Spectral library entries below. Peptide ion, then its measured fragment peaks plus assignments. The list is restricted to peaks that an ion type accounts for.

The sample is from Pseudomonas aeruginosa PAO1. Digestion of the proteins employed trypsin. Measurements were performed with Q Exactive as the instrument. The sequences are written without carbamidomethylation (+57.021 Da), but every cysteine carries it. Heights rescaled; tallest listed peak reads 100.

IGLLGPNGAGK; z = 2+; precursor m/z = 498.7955
171.112 39 b2
199.180 14 internal LL-CO
204.134 10 y2
227.175 9 internal LL
284.196 50 b3
543.289 46 y6
600.309 100 y7
713.389 56 y8
883.500 38 y10
ID confidence: 90%